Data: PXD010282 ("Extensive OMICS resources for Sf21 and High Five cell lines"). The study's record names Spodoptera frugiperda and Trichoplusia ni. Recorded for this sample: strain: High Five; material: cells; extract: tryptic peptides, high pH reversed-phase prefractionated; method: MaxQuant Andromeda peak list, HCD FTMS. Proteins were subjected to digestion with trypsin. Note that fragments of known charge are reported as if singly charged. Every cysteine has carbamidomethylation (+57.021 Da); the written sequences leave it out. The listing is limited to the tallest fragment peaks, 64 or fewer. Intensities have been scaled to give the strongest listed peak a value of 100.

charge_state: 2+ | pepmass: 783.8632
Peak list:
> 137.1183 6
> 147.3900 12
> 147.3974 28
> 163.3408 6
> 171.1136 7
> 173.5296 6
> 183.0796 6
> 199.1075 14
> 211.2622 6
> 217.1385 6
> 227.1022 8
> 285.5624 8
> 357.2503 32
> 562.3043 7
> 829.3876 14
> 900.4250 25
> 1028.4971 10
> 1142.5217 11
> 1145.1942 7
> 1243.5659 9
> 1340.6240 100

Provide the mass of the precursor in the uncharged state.
(m/z − 1.00728) × 2 = 1565.712 Da.

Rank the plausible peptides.
1. PEPTNQAQEYSFR [almost certain, 99%]

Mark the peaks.
* 829.3876 = y6
* 900.4250 = y7
* 1028.4971 = y8
* 1142.5217 = y9
* 1243.5659 = y10
* 1340.6240 = y11
* 227.1022 = b2
* 199.1075 = a2

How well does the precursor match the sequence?
Computed m/z 783.8628, giving +0.5 ppm error.

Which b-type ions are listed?
b2.